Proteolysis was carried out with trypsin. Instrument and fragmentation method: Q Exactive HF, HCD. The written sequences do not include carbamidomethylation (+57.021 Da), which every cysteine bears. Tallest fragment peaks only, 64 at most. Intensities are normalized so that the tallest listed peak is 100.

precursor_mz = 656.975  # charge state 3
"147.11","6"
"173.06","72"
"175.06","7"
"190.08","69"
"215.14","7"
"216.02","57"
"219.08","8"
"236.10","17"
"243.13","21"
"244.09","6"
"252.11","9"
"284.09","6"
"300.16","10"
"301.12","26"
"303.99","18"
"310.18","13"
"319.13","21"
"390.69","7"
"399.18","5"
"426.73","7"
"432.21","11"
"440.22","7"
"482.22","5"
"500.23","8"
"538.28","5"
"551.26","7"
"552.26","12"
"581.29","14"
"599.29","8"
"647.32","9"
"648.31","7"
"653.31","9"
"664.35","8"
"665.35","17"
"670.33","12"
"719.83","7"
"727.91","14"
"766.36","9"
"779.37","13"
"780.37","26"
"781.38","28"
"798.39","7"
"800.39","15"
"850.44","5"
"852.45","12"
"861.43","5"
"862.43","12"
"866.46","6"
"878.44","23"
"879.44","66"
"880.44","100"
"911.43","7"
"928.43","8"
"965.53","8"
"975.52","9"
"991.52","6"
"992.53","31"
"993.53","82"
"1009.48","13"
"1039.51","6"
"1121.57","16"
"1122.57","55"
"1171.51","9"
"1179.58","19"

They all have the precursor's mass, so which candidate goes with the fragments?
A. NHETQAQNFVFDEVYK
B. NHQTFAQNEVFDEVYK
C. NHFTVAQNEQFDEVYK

C, peptide NHFTVAQNEQFDEVYK.

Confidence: 0.99
Peak identities:
147.11  y1
310.18  y2
538.28  y4
653.31  y5
800.39  y6
928.43  y7
1171.51  y9
252.11  b2
399.18  b3
500.23  b4
599.29  b5
300.16  b5²⁺
670.33  b6
798.39  b7
911.43  y7-NH3
482.22  b4-H2O
581.29  b5-H2O
780.37  b7-H2O
781.38  b7-NH3
390.69  b7-H2O²⁺